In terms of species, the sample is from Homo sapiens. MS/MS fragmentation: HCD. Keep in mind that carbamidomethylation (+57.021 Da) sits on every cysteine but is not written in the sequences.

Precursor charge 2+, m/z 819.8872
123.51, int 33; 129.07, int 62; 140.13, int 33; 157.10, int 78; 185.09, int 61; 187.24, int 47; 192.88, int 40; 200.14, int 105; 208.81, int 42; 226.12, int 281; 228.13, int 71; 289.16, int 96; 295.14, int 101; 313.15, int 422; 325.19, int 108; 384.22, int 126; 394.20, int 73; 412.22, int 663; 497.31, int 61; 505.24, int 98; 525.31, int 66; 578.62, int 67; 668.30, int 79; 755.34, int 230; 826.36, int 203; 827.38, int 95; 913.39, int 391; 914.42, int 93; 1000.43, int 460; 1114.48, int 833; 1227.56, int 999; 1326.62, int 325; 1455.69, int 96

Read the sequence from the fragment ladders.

Precursor neutral mass is 1637.760 Da (m/z 819.8872, charge state 2+).

Beginning at water plus a proton (19.018), read the y ions from the C-terminus:
y2 289.16: +270.14 = a gap (could be N + R, in either order)
y4 505.24: +216.08 = a gap (could be D + T, or E + S, in either order)
y5 668.30: +163.06 = Y
y6 755.34: +87.04 = S
y7 826.36: +71.02 = A
y8 913.39: +87.03 = S
y9 1000.43: +87.04 = S
y10 1114.48: +114.05 = N
y11 1227.56: +113.08 = L/I
y12 1326.62: +99.06 = V
MH+ exceeds the last y ion by 312.15, corresponding to an unresolved gap

Reading from the N-terminal end, the b series starts at a proton (1.007):
b2 185.09: +184.08 = a gap (could be P + S, in either order)
b3 313.15: +128.06 = Q
b4 412.22: +99.07 = V
b5 525.31: +113.09 = L/I

Together the steps give [184.08]QVLNSSASY[216.08][270.14], with each open stretch written as its mass. Mass does not tell L from I, so L stands for either.

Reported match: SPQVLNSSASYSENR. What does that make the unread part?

Gap 184.08 -> SP (184.085)
Gap 216.08 -> SE (216.075)
Gap 270.14 -> NR (270.144)
The whole peptide comes to 1637.765 Da, against 1637.760 measured.

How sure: 99%
Fragment assignments:
y2 289.16
y4 505.24
y5 668.30
y6 755.34
y7 826.36
y8 913.39
y9 1000.43
y10 1114.48
y11 1227.56
y12 1326.62
b2 185.09
b3 313.15
b4 412.22
b5 525.31
b3-H2O 295.14
b4-H2O 394.20
a2 157.10
a4 384.22
a5 497.31
int. QV-CO 200.14
int. PQ 226.12
int. QV 228.13
int. PQV 325.19